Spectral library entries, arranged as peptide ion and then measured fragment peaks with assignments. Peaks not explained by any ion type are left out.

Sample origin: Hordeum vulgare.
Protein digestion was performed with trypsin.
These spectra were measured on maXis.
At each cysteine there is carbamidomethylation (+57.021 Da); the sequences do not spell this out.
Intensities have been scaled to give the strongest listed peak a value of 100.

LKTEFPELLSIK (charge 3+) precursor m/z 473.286
260.2013|8 = y2
296.1981|20 = internal LLS-H2O
314.2113|13 = internal LLS
322.1802|11 = internal PEL-H2O
338.2100|13 = internal ELL-H2O
340.1888|41 = internal PEL
343.2348|9 = b3
347.2306|91 = y3
356.2180|8 = internal ELL
360.1586|14 = internal TEF-H2O
378.1662|27 = internal TEF
443.2553|10 = internal ELLS
453.2722|26 = internal PELL
460.3158|89 = y4
506.2624|22 = internal KTEF
540.3066|12 = internal PELLS
555.3939|9 = y5-H2O
573.3992|100 = y5
601.3380|22 = b5-H2O
619.3484|47 = b5
684.4318|22 = y6-H2O
702.4401|30 = y6
799.4938|40 = y7
845.4449|13 = b7
Confidence: near certain, 99%

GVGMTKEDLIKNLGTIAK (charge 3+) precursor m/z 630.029
331.2365|14 = y3
422.7683|27 = y8²⁺
489.3078|56 = y5
574.3100|24 = b6
602.3873|44 = y6
700.3871|33 = b13²⁺
703.3488|21 = b7
716.4349|100 = y7
818.3688|42 = b8
844.5292|55 = y8
931.4568|34 = b9
Confidence: near certain, 99%

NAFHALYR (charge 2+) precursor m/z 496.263
316.1295|10 = b3-NH3
321.1608|41 = y2-NH3
322.1912|28 = internal HAL
333.1586|8 = b3
338.1836|22 = y2
356.1736|21 = internal AFH
451.2721|30 = y3
522.3060|100 = y4
642.3387|8 = y5-NH3
659.3669|39 = y5
Confidence: very likely, 95%

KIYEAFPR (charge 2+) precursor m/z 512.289
272.1744|19 = y2
419.2397|26 = y3
490.2798|49 = y4
619.3209|28 = y5
782.3898|100 = y6
895.4760|26 = y7
Confidence: near certain, 99%